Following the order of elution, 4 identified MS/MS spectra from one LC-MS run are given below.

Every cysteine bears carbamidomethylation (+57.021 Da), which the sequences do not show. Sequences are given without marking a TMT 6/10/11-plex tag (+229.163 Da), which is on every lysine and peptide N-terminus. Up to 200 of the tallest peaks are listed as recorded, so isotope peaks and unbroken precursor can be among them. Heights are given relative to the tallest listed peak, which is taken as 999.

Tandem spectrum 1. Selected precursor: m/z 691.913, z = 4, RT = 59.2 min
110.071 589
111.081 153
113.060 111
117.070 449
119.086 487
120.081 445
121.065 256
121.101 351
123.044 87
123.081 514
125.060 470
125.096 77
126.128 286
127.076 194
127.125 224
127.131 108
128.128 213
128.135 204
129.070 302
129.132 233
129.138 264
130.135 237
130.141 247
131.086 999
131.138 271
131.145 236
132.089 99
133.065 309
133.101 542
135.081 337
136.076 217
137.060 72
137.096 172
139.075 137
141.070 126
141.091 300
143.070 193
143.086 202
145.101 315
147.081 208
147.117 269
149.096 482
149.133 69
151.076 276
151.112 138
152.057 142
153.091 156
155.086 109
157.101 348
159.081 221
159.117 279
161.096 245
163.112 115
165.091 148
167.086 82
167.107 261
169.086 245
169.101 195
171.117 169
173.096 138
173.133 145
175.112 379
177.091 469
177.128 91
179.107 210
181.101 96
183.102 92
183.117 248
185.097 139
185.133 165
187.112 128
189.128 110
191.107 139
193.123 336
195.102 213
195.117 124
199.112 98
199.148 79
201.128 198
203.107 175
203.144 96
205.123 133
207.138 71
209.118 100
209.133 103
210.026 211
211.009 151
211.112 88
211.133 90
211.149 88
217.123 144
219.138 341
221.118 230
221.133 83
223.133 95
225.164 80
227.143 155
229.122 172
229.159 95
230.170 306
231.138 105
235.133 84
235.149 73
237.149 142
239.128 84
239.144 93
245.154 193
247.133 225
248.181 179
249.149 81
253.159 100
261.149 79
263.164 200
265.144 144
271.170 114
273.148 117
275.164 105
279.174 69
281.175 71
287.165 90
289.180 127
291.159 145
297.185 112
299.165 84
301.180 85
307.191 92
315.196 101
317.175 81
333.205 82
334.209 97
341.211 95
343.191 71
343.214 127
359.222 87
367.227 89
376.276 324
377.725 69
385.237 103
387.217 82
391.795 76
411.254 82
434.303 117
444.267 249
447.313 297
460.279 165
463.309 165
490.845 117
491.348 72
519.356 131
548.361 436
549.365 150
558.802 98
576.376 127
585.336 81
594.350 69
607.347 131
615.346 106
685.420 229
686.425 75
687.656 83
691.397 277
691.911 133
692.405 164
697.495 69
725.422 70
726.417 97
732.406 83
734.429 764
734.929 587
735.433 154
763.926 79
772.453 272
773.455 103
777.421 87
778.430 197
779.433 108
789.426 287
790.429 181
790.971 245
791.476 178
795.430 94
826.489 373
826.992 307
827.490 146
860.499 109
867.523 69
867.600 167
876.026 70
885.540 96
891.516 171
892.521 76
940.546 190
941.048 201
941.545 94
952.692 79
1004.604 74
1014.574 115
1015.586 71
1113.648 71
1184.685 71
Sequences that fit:
* RVIVIGIGNSGGDLAVEISHTAK | high, 99%
Backbone bonds with an ion: 16 of 22 | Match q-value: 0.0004 | Source protein: Flavin-containing monooxygenase 5 (Fmo5, P97872) | Protein positions: 187-209 | Order not fixed by the main ion series: R1-V4, I5-G6, G11-D13
What each peak is:
110.071 → imm H
126.128 → reporter
127.125 → reporter
127.131 → reporter
128.128 → reporter
128.135 → reporter
129.132 → reporter
129.138 → reporter
130.135 → reporter
130.141 → reporter
131.138 → reporter
131.145 → reporter
230.170 → whole tag
334.209 → y(4)-H2O²⁺
343.214 → y(4)²⁺
376.276 → y(1)
377.725 → y(5)-H2O²⁺
434.303 → b(6)²⁺
447.313 → y(2)
490.845 → b(7)²⁺
491.348 → b(7)²⁺ 13C
519.356 → b(8)²⁺
548.361 → y(3)
549.365 → y(3) 13C
576.376 → b(9)²⁺
685.420 → y(4)
686.425 → y(4) 13C
687.656 → parent-NH3⁴⁺
691.911 → parent⁴⁺
697.495 → b(4)
725.422 → b(13)-H2O²⁺
734.429 → b(13)²⁺
734.929 → b(13)²⁺ 13C
735.433 → b(13)²⁺ 13C2
763.926 → y(13)²⁺
772.453 → y(5)
773.455 → y(5) 13C
790.971 → b(14)²⁺
791.476 → b(14)²⁺ 13C
826.489 → b(15)²⁺
826.992 → b(15)²⁺ 13C
827.490 → b(15)²⁺ 13C2
867.523 → y(6)-H2O
867.600 → b(6)
876.026 → b(16)²⁺
885.540 → y(6)
940.546 → b(17)²⁺
941.048 → b(17)²⁺ 13C
941.545 → b(17)²⁺ 13C2
1014.574 → y(7)
1015.586 → y(7) 13C
1113.648 → y(8)
1184.685 → y(9)

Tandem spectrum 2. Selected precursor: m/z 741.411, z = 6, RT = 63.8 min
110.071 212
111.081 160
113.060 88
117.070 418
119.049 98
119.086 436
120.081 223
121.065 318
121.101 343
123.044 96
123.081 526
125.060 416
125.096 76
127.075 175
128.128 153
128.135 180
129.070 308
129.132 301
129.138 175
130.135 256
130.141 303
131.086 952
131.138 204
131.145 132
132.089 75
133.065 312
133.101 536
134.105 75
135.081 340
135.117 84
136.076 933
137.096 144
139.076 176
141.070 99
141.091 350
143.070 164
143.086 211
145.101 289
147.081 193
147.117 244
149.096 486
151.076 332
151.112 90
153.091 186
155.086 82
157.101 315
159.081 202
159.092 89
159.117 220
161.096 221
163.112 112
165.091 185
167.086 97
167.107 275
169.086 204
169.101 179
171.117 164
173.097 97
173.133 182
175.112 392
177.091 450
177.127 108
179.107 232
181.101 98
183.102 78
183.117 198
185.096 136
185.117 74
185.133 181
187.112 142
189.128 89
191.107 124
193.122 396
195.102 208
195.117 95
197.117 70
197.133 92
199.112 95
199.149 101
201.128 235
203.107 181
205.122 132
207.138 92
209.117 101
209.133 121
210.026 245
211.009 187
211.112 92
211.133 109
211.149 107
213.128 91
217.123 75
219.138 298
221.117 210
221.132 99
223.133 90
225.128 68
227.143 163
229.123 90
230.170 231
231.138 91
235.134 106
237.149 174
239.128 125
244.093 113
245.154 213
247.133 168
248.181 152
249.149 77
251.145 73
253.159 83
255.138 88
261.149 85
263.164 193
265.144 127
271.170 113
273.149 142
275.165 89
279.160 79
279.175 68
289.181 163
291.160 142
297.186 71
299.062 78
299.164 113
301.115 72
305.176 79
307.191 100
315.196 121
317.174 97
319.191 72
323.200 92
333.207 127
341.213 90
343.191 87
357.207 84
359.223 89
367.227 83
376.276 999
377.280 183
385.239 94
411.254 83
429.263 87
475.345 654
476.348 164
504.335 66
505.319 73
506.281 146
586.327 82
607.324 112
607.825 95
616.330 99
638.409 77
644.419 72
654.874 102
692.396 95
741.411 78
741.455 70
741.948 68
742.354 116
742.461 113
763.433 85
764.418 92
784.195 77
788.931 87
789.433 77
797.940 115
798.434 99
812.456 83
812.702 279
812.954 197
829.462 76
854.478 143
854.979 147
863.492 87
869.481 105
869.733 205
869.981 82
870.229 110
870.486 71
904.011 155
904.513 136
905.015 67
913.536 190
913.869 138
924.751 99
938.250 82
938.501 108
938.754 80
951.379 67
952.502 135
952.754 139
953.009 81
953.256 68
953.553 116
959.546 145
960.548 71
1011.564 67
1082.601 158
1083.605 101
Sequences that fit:
* FEPFSNKGQTLVVQFTVKHEQNIDCGGGYVK | fairly high, 90%
Backbone bonds with an ion: 10 of 30 | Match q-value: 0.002 | Source protein: Calreticulin (Calr, P14211) | Protein positions: 81-111 | Order not fixed by the main ion series: F1-E2, P3-K7, G8-T10, Q14-K18, H19-G28
What each peak is:
110.071 → imm H
120.081 → imm F
128.128 → reporter
128.135 → reporter
129.132 → reporter
129.138 → reporter
130.135 → reporter
130.141 → reporter
131.138 → reporter
131.145 → reporter
136.076 → imm Y
230.170 → whole tag
376.276 → y(1)
377.280 → y(1) 13C
475.345 → y(2)
476.348 → y(2) 13C
506.281 → b(2)
638.409 → y(3)
654.874 → b(7)²⁺
741.411 → parent⁶⁺
788.931 → b(10)-H2O²⁺
789.433 → b(10)-H2O²⁺ 13C
797.940 → b(10)²⁺
854.478 → b(11)²⁺
854.979 → b(11)²⁺ 13C
904.011 → b(12)²⁺
904.513 → b(12)²⁺ 13C
905.015 → b(12)²⁺ 13C2
913.536 → b(18)³⁺
913.869 → b(18)³⁺ 13C
953.553 → b(13)²⁺
1082.601 → b(15)-NH3²⁺

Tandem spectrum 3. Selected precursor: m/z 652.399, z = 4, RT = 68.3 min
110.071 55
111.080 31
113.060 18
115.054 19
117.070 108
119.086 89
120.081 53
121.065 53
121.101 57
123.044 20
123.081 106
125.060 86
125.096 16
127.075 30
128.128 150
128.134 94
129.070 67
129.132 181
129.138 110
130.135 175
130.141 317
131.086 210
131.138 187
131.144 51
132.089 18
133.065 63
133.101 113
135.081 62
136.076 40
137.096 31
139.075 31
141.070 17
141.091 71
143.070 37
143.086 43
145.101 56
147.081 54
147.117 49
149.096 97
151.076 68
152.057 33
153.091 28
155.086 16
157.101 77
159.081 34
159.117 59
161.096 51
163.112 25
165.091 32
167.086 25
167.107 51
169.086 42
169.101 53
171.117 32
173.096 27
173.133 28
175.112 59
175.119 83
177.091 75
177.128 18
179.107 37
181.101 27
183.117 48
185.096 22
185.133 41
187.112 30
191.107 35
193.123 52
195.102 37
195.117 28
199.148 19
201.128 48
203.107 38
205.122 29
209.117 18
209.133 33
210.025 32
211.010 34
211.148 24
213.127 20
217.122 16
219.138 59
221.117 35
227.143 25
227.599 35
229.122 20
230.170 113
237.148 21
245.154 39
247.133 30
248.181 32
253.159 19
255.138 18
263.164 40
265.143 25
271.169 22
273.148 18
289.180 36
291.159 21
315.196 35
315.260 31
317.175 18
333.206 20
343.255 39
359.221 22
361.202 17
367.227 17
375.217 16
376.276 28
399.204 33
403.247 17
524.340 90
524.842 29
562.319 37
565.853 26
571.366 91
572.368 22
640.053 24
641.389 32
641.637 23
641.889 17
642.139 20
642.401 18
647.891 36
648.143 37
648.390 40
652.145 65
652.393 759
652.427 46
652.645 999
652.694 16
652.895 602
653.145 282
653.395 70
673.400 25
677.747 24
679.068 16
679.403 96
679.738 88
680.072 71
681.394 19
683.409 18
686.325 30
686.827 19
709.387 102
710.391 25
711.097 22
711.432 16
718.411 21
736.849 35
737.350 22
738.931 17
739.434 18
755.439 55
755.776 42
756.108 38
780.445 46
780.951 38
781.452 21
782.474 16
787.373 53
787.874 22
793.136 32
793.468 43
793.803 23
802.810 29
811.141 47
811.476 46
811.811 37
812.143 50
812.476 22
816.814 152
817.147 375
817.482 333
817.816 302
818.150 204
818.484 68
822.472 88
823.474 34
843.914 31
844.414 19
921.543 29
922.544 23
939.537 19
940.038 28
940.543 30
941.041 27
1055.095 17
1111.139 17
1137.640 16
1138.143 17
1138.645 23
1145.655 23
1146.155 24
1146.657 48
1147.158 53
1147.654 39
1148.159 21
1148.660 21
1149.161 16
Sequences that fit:
* IIDAMKSQVDKLTLTSR | fairly high, 90%
Backbone bonds with an ion: 9 of 16 | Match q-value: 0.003 | Source protein: Ornithine aminotransferase, mitochondrial (Oat, P29758) | Protein positions: 97-113 | Order not fixed by the main ion series: I2-D3, M5-K6, S7-Q8, V9-D10, K11-T13, L14-T15
What each peak is:
128.128 → reporter
128.134 → reporter
129.132 → reporter
129.138 → reporter
130.135 → reporter
130.141 → reporter
131.138 → reporter
131.144 → reporter
173.096 → y(3)-H2O²⁺
175.119 → y(1)
230.170 → whole tag
315.260 → a(1)
343.255 → b(1)
524.340 → y(7)²⁺
524.842 → y(7)²⁺ 13C
565.853 → b(6)²⁺
571.366 → b(3)
572.368 → b(3) 13C
642.401 → b(4)
647.891 → parent-H2O⁴⁺
648.143 → parent-NH3⁴⁺
648.390 → parent-NH3⁴⁺ 13C
652.393 → parent⁴⁺
652.645 → parent⁴⁺ 13C
652.895 → parent⁴⁺ 13C2
653.145 → parent⁴⁺ 13C3
673.400 → b(8)²⁺
679.403 → y(14)³⁺
679.738 → y(14)³⁺ 13C
680.072 → y(14)³⁺ 13C2
711.097 → b(13)³⁺
711.432 → b(13)³⁺ 13C
738.931 → y(11)²⁺
739.434 → y(11)²⁺ 13C
755.439 → y(16)³⁺
755.776 → y(16)³⁺ 13C
756.108 → y(16)³⁺ 13C2
780.445 → b(10)²⁺
780.951 → b(10)²⁺ 13C
781.452 → b(10)²⁺ 13C2
782.474 → b(15)³⁺

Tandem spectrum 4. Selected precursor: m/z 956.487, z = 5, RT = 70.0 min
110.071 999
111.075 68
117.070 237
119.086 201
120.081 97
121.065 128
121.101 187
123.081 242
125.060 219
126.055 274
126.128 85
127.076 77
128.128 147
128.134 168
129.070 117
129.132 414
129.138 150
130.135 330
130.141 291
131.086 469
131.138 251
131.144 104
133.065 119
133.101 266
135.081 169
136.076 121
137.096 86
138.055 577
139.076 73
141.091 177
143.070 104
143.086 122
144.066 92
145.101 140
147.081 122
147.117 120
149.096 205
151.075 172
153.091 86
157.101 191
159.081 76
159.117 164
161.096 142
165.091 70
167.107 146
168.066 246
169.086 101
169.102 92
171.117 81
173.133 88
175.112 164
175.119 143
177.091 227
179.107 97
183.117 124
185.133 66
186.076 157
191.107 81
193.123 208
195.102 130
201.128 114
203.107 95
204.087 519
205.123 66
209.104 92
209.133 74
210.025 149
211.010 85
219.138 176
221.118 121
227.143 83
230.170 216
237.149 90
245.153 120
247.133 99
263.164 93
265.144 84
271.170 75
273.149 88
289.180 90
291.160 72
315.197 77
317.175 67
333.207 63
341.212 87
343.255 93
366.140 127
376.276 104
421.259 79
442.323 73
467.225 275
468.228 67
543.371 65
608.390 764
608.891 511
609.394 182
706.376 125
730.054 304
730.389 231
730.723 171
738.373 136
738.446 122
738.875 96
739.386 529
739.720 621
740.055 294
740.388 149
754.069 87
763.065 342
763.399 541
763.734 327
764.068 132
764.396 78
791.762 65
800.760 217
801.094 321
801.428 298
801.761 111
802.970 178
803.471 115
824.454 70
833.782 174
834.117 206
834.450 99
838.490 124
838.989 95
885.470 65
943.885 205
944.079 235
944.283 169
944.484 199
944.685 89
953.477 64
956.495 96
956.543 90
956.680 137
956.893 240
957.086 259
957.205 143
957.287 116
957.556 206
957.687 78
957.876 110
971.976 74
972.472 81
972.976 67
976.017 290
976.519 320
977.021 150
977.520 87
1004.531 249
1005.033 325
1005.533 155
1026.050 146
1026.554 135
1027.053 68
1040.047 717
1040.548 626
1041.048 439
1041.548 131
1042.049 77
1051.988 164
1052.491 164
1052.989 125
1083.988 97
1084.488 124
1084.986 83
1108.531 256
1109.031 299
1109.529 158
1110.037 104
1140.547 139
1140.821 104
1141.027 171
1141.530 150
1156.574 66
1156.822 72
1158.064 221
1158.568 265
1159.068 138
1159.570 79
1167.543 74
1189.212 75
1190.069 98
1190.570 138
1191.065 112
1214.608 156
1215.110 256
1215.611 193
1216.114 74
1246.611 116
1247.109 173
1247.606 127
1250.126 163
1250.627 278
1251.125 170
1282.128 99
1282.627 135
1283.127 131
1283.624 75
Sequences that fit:
* LVTISKDPYEACDGAHALVICTEWDM(+15.99)FKELDYER | fairly high, 90%
Backbone bonds with an ion: 18 of 33 | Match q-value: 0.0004 | Source protein: UDP-glucose 6-dehydrogenase (Ugdh, O70475) | Protein positions: 394-427 | Order not fixed by the main ion series: I4-D7, P8-Y9, C12-D13, C21-D25, M26-D31, Y32-E33
What each peak is:
110.071 → imm H
111.075 → imm H 13C
120.081 → imm F
126.128 → reporter
128.128 → reporter
128.134 → reporter
129.132 → reporter
129.138 → reporter
130.135 → reporter
130.141 → reporter
131.138 → reporter
131.144 → reporter
136.076 → imm Y
175.119 → y(1)
230.170 → whole tag
343.255 → b(1)
421.259 → int. HALV
442.323 → b(2)
467.225 → y(3)
468.228 → y(3) 13C
543.371 → b(3)
608.390 → b(7)²⁺
608.891 → b(7)²⁺ 13C
609.394 → b(7)²⁺ 13C2
706.376 → y(9)-CH4SO²⁺
738.373 → y(9)²⁺
738.446 → b(9)²⁺
738.875 → y(9)²⁺ 13C
739.386 → b(16)³⁺
739.720 → b(16)³⁺ 13C
740.055 → b(16)³⁺ 13C2
740.388 → b(16)³⁺ 13C3
763.065 → b(17)³⁺
763.399 → b(17)³⁺ 13C
763.734 → b(17)³⁺ 13C2
764.068 → b(17)³⁺ 13C3
800.760 → b(18)³⁺
801.094 → b(18)³⁺ 13C
801.428 → b(18)³⁺ 13C2
801.761 → b(18)³⁺ 13C3
802.970 → b(10)²⁺
803.471 → b(10)²⁺ 13C
833.782 → b(19)³⁺
834.117 → b(19)³⁺ 13C
834.450 → b(19)³⁺ 13C2
838.490 → b(11)²⁺
838.989 → b(11)²⁺ 13C
976.017 → b(13)²⁺
976.519 → b(13)²⁺ 13C
977.021 → b(13)²⁺ 13C2
977.520 → b(13)²⁺ 13C3
1004.531 → b(14)²⁺
1005.033 → b(14)²⁺ 13C
1005.533 → b(14)²⁺ 13C2
1040.047 → b(15)²⁺
1040.548 → b(15)²⁺ 13C
1041.048 → b(15)²⁺ 13C2
1041.548 → b(15)²⁺ 13C3
1051.988 → y(14)-CH4SO²⁺
1052.491 → y(14)-CH4SO²⁺ 13C
1052.989 → y(14)-CH4SO²⁺ 13C2
1083.988 → y(14)²⁺
1084.488 → y(14)²⁺ 13C
1084.986 → y(14)²⁺ 13C2
1158.064 → y(16)-CH4SO²⁺
1158.568 → y(16)-CH4SO²⁺ 13C
1159.068 → y(16)-CH4SO²⁺ 13C2
1159.570 → y(16)-CH4SO²⁺ 13C3
1190.069 → y(16)²⁺
1190.570 → y(16)²⁺ 13C
1191.065 → y(16)²⁺ 13C2
1214.608 → y(17)-CH4SO²⁺
1215.110 → y(17)-CH4SO²⁺ 13C
1215.611 → y(17)-CH4SO²⁺ 13C2
1216.114 → y(17)-CH4SO²⁺ 13C3
1246.611 → y(17)²⁺
1247.109 → y(17)²⁺ 13C
1247.606 → y(17)²⁺ 13C2
1250.126 → y(18)-CH4SO²⁺
1250.627 → y(18)-CH4SO²⁺ 13C
1251.125 → y(18)-CH4SO²⁺ 13C2
1282.128 → y(18)²⁺
1282.627 → y(18)²⁺ 13C
1283.127 → y(18)²⁺ 13C2
1283.624 → y(18)²⁺ 13C3

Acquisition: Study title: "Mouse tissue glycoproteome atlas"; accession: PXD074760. The sample material stems from Mus musculus. Sample conditions: strain: C57BL/6N; material: small intestine; extract: glycopeptide enriched (ZIC-HILIC); sex: 5 male and 5 female mice plus pooled reference in one TMT set. The digesting enzyme was trypsin. Instrument used: Orbitrap Exploris 240. Fragmentation used: HCD.